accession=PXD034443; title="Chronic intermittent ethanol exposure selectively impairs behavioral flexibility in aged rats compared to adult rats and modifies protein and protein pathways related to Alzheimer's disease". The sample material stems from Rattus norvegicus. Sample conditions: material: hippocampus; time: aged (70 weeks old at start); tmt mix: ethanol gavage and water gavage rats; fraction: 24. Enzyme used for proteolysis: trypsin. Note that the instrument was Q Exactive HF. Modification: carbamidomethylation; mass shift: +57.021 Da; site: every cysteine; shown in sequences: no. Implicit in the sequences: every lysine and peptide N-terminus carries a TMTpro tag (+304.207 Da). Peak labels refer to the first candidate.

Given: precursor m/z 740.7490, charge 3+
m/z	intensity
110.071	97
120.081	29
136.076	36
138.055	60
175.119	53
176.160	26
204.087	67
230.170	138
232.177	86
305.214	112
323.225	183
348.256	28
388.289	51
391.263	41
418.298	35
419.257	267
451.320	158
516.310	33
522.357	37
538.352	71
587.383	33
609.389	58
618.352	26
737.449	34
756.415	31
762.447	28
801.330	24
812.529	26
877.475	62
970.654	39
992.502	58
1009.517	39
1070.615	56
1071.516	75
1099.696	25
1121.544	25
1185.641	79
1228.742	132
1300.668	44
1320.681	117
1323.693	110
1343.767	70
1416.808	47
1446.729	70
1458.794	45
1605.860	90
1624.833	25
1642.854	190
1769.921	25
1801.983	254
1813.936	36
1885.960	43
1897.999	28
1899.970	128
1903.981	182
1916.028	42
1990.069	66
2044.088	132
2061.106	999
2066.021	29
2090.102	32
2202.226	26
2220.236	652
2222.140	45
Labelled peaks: 451.32 (y1 +K), 538.35 (y2 +S), 970.65 (y3 +K), 1099.70 (y4 +E), 1228.74 (y5 +E), 1343.77 (y6 +D), 1458.79 (y7 +D), 1605.86 (y8 +F), 1801.98 (y10 +PV), 419.26 (b1 +N), 516.31 (b2 +P), 762.45 (b4 +VF), 877.48 (b5 +D), 992.50 (b6 +D), 1121.54 (b7 +E), 1769.92 (b10 +EKS), 391.26 (a1), 587.38 (a3), 2220.24 (prec), 120.08 (imm(F)), 305.21 (cleaved tag)
ID: NPVFDDEEKSK (very high)
Modifications: only the fixed ones; Elemental formula: C80[13C]21H161N17[15N]6O31; Precursor mass error: -0.2 ppm; Explained intensity: 38%; Neutral mass: 2219.225 Da; Residues the ladder does not order: none